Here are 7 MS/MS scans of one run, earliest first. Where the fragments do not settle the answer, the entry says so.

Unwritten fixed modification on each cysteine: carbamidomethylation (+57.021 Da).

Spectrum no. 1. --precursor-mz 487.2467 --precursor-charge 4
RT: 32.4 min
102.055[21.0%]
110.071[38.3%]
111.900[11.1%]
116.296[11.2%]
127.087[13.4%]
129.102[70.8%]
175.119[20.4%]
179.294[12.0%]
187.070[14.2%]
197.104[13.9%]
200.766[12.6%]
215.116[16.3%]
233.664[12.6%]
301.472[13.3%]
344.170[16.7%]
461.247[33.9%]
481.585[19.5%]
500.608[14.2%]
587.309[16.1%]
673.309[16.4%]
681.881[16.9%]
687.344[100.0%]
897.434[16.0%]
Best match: KATEGEGSEQKIPEATNR with an M+1 precursor [low, 60%]
Peak assignments:
ion	m/z
E immonium	102.055
y1	175.119
y6^2+	344.170
y4	461.247
b7	673.309
y6	687.344

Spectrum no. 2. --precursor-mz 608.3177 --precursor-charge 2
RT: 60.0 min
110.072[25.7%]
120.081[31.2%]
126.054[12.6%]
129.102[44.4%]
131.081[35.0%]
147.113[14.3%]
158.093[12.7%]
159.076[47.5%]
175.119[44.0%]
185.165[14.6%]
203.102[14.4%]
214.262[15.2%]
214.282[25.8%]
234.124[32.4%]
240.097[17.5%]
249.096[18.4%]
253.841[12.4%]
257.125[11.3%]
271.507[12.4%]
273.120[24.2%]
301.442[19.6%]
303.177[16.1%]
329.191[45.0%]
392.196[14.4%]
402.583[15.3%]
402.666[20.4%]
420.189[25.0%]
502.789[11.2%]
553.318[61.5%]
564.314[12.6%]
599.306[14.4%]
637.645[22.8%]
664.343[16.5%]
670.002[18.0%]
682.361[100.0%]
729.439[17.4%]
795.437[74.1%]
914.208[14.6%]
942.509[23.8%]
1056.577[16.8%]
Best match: SANFIEHIQR with an M+1 precursor [high, 99%]
Theoretical neutral mass: 1213.6204 Da | Explained intensity: 55% | Backbone bonds with an ion: 7 of 9 | Residues the ladder does not order: S1-A2, H7-I8
Peak assignments:
ion	m/z
H immonium	110.072
F immonium	120.081
a2	131.081
y1-NH3	158.093
b2	159.076
y1	175.119
b3	273.120
y2	303.177
b4	420.189
y4	553.318
precursor-NH3^2+	599.306
y5-H2O	664.343
y5	682.361
y6	795.437
y7	942.509
y8	1056.577

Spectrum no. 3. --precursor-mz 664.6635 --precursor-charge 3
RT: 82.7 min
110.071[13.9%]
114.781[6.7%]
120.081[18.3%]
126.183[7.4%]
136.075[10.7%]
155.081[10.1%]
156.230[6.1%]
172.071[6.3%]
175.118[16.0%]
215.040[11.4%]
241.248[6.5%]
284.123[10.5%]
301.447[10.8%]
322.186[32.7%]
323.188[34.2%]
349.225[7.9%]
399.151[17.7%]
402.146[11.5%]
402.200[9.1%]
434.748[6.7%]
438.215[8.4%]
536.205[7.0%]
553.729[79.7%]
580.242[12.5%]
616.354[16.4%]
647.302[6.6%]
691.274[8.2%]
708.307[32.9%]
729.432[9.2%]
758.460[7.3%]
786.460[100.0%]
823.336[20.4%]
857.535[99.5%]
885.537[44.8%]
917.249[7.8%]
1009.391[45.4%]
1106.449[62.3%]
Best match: RLQAFLGVPGEDQGCTSR with an M+1 precursor [high, 99%]
Theoretical neutral mass: 1989.9691 Da | Explained intensity: 57% | Backbone bonds with an ion: 9 of 17 | Residues the ladder does not order: R1-F5, G10-E11, G14-S17
Peak assignments:
ion	m/z
F immonium	120.081
int. PG	155.081
y1	175.118
int. PGE	284.123
int. PGED	399.151
y10^2+	553.729
y5	580.242
b5	616.354
y6-NH3	691.274
y6	708.307
b6	729.432
a7	758.460
b7	786.460
y7	823.336
y9	1009.391
y10	1106.449

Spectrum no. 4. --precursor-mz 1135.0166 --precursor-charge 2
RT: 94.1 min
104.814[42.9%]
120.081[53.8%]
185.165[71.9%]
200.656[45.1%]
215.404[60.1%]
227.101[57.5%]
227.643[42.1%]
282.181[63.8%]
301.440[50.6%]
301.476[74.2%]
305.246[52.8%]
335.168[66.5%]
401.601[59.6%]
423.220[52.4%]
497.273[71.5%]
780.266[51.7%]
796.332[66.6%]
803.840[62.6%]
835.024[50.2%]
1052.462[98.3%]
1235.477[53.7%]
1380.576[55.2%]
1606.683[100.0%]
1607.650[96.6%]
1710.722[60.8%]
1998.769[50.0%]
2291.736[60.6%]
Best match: VLSAGFSPEEAQQQDEEFEK with an M+1 precursor [fairly high, 90%]
Theoretical neutral mass: 2267.0230 Da | Explained intensity: 37% | Backbone bonds with an ion: 5 of 19 | Residues the ladder does not order: V1-S7, P8-E9, E10-Q12, D15-E17, F18-K20
Peak assignments:
ion	m/z
F immonium	120.081
a2	185.165
b3-H2O	282.181
y3	423.220
y6	796.332
y13^2+	803.840
y8	1052.462
y11	1380.576
y13	1606.683

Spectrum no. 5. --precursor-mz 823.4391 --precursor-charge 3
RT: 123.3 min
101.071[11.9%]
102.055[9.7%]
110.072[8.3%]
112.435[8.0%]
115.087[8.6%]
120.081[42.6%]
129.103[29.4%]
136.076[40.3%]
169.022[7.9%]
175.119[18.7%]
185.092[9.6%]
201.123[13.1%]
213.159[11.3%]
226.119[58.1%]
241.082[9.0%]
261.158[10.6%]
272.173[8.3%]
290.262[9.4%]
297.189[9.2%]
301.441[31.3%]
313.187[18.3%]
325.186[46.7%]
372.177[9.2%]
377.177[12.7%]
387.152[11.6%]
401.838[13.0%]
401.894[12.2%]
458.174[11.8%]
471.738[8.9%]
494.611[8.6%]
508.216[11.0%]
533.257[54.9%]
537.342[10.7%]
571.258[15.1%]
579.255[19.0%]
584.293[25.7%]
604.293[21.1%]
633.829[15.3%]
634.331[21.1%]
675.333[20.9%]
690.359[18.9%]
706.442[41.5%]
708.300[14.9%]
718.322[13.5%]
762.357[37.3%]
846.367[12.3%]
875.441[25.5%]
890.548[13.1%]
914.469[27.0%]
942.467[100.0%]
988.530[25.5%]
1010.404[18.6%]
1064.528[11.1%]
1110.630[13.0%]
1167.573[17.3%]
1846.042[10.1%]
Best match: AGGSRVEEGVPQVLVLISAAPSSDK with an M+2 precursor [fairly high, 90%]
Theoretical neutral mass: 2465.3126 Da | Explained intensity: 48% | Backbone bonds with an ion: 10 of 24 | Residues the ladder does not order: A1-V10, P11-Q12, P21-K25
Peak assignments:
ion	m/z
a2	101.071
E immonium	102.055
y1-H2O	129.103
int. VPQ	325.186
int. PSSD	387.152
b10^2+	471.738
y5	533.257
int. PQVLV	537.342
b12^2+	584.293
y6	604.293
b13^2+	633.829
b13^2+ isotope	634.331
y7	675.333
b14^2+	690.359
y8	762.357
y9	875.441
a10	914.469
b10	942.467
y10	988.530
b12	1167.573

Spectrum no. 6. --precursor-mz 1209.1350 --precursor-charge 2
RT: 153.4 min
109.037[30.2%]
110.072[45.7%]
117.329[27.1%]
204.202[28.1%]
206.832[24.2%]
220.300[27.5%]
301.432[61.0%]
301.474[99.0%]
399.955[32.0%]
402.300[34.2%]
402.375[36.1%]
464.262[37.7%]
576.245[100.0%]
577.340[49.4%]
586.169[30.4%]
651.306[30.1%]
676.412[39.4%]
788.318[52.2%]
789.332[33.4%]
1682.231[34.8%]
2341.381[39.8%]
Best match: AVVHGIVMGVPIPFPIPDPDGCK with an M+2 precursor [low, 60%]
Peak assignments:
ion	m/z
H immonium	110.072
b5	464.262
y5	576.245
b6	577.340
b7	676.412
y7	788.318

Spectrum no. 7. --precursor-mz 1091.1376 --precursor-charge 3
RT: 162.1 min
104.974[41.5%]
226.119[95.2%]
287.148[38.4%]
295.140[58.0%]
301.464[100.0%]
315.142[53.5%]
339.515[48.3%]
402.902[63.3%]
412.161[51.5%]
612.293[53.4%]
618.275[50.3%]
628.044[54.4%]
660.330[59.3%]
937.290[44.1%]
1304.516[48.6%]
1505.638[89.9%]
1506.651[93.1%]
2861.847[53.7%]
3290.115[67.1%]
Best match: QWNYACMPTPQSLGEPSECWWEEINR with an M+3 precursor [low, 45%] / QWN(deam)YACMPTPQSLGEPSECWWEEINR with an M+2 precursor [very low, 10%]
Peak assignments (best match):
ion	m/z
a2	287.148
b2	315.142
b3-NH3	412.161
y5	660.330
y9-NH3	1304.516
y11	1505.638
y11 isotope	1506.651

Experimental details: Sample: Sus scrofa domesticus. Cleavage enzyme: trypsin. Peptides were fragmented with HCD and the spectra were recorded on Q Exactive HF.